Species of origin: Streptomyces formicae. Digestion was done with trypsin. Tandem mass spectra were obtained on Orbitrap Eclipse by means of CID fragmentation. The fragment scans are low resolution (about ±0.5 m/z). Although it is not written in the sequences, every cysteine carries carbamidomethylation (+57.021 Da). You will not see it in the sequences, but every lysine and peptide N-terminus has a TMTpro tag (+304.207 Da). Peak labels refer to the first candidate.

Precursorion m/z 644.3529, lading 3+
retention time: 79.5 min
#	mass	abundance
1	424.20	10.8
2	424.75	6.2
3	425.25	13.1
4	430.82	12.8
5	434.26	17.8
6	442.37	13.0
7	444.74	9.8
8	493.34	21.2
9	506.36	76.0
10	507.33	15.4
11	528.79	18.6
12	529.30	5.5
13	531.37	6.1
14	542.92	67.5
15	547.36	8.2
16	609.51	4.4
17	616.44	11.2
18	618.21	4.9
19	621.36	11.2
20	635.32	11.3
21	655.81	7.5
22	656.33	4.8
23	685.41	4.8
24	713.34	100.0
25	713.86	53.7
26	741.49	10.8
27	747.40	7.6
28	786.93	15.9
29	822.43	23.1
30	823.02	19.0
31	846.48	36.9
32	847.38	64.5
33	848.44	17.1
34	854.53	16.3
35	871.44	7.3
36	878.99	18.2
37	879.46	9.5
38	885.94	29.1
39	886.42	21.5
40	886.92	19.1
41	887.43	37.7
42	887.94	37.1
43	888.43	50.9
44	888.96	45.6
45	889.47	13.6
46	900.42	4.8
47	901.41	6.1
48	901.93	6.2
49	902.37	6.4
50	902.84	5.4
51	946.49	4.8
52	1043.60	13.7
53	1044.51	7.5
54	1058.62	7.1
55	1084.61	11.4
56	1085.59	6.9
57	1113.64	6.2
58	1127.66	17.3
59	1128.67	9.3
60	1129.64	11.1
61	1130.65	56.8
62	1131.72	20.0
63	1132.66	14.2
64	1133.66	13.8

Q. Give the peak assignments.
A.
y4	506.36
y5 +D	621.36
y7 +PE	847.38
y7++	424.20
y8 +V	946.49
y9 +P	1043.60
b5	888.43
b5++	444.74
b6++ +P	493.34
b7 +V	1084.61
b7++	542.92
b9++ +PE	655.81
b10++ +D	713.34
b11++ +F	786.93
b12++ +A	822.43
b13++ +L	878.99
b4-NH3	685.41
b5-NH3	871.44
y4 M+1	507.33
y7 M+1	848.44
y9 M+1	1044.51
b7 M+1	1085.59

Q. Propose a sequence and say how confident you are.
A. {"RPSGWPVPEDFALR": 0.99}